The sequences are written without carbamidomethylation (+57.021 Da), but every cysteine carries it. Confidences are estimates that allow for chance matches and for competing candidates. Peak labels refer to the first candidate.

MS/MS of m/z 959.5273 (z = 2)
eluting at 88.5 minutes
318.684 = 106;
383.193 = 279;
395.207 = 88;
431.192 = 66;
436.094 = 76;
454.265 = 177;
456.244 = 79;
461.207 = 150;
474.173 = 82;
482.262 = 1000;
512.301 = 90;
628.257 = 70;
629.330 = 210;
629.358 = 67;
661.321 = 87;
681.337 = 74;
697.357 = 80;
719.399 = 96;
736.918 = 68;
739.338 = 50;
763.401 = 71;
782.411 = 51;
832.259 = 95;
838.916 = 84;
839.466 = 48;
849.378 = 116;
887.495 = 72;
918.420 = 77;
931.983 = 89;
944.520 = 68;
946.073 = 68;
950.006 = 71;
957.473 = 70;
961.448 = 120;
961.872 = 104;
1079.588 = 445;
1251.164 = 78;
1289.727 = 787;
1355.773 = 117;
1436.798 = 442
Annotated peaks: 1079.588 y9 | 1289.727 y11 | 1436.798 y12 | 383.193 b3 | 482.262 b4 | 629.330 b5 | 839.466 b7 | 454.265 a4
Peptide: (+26.02)-IENVFPLPLSNFFQVK
ID confidence: 0.40
Not ruled out: other [0.60]
Precursor neutral mass: 1917.040 Da

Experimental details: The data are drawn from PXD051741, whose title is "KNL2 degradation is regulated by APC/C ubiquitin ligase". Origin (species): Arabidopsis thaliana. Sample details: extract: IgG bead affinity purification, in-gel tryptic digest. Proteolysis was carried out with trypsin. Run on maXis.